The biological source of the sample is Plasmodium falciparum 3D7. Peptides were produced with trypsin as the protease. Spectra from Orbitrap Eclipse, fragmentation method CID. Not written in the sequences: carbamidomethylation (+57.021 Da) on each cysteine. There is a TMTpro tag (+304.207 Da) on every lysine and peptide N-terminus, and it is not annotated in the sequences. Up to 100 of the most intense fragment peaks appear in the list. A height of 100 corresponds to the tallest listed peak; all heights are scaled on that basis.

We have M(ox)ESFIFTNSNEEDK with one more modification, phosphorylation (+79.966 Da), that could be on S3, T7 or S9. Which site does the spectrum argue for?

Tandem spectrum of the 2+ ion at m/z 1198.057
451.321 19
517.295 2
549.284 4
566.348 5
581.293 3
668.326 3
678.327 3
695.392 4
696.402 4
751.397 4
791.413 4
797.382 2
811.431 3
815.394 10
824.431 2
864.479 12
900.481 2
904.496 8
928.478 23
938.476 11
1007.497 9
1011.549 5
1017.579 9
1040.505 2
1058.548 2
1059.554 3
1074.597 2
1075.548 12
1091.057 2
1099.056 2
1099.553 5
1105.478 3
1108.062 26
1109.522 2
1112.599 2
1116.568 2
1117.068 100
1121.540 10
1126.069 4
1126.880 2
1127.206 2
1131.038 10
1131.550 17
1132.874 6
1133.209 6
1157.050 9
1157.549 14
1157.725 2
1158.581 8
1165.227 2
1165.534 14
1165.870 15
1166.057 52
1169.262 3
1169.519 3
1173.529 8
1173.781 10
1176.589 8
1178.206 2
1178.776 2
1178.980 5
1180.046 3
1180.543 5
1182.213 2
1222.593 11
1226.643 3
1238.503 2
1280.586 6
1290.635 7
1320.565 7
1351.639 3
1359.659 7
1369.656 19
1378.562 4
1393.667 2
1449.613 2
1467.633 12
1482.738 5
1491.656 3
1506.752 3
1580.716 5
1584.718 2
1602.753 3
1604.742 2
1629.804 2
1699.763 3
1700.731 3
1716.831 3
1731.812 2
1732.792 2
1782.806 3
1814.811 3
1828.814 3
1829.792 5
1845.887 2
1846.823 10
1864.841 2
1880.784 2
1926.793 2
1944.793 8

The ion evidence from y6 at 1105.478, b7 at 1176.589 and b8 at 1290.635 matches a modified S9 and not a modification on T7. Agreement with b5 at 928.478, b6 at 1075.548 and y9 at 1467.633 is found for S9 but not for S3. Localized to S9: M(ox)ESFIFTNS(ph)NEEDK.

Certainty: high
Peak assignments:
m/z 1166.057: precursor-CH4SO²⁺
m/z 928.478: b5
m/z 451.321: y1
m/z 1369.656: y9-H3PO4
m/z 1467.633: y9
m/z 1075.548: b6
m/z 864.479: b5-CH4SO
m/z 1222.593: y8-H3PO4
m/z 938.476: y5
m/z 1846.823: b13-H3PO4
m/z 1121.540: y7-H3PO4
m/z 815.394: b4
m/z 1007.497: y6-H3PO4
m/z 1176.589: b7
m/z 1158.581: b7-H2O
m/z 1944.793: b13
m/z 1290.635: b8
m/z 1320.565: y8
m/z 1359.659: b9-H3PO4
m/z 1580.716: y10
m/z 566.348: y2
m/z 1482.738: y10-H3PO4
m/z 1011.549: b6-CH4SO
m/z 751.397: b4-CH4SO
m/z 695.392: y3
m/z 1105.478: y6
m/z 1814.811: y12
m/z 1602.753: b11-H3PO4
m/z 1716.831: y12-H3PO4
m/z 581.293: b2
m/z 668.326: b3
m/z 1700.731: b11
m/z 1226.643: b8-CH4SO
m/z 1449.613: y9-H2O
m/z 824.431: y4
m/z 1112.599: b7-CH4SO
m/z 517.295: b2-CH4SO
m/z 1629.804: y11-H3PO4
m/z 1926.793: b13-H2O
m/z 1880.784: b13-CH4SO
m/z 797.382: b4-H2O
m/z 1845.887: y13-H3PO4
m/z 900.481: a5